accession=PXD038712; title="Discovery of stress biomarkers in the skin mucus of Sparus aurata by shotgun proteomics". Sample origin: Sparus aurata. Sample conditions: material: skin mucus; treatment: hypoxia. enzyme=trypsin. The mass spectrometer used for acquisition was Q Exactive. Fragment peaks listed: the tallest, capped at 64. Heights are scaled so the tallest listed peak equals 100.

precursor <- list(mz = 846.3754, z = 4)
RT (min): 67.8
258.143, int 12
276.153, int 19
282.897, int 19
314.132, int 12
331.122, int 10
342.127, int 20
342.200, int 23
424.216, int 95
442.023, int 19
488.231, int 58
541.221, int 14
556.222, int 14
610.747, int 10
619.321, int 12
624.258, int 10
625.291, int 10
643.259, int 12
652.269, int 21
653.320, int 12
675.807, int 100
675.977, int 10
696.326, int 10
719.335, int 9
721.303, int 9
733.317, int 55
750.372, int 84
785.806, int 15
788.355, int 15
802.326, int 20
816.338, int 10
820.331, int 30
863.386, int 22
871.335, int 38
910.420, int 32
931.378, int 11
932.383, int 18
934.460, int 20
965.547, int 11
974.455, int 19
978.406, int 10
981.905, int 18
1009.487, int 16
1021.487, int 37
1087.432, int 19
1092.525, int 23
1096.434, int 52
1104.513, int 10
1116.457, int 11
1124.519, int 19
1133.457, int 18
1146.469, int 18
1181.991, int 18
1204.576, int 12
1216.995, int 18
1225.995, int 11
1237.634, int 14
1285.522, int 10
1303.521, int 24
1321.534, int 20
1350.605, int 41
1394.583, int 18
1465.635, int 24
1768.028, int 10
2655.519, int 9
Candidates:
1. EFHHGPDPTDSTPGQEETGGDVASSPPGSSFQK: 90%
PTMs: none
Formula: C143H208N40O56
Calculated mass: 3381.4658 Da
Explained intensity: 38%
Cleavages seen: 13 of 32
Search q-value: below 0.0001
Species: Sparus aurata
Fragment ions:
653.320	y6
750.372	y7
424.216	y8^2
934.460	y9
1021.487	y10
1092.525	y11
820.331	b7
1133.457	b10
610.747	b11^2
1321.534	b12
931.378	b17^2
981.905	b18^2
1096.434	b21^2
258.143	y2-NH3
1303.521	b12-H2O
652.269	b12-H2O^2
1087.432	b21-H2O^2
314.132	DPT internal
331.122	TGGD internal
541.221	PGQEE internal
Apparently also in the isolation window: LLDPEDVDVAHPDEK, 2+, precursor 846.41. Ions: y2 276.153, b3 342.200, y4 488.231, y5 625.291, y6 696.326, y8 910.420, y9 1009.487, y10 1124.519, b11 1204.576, y12 1350.605, y13 1465.635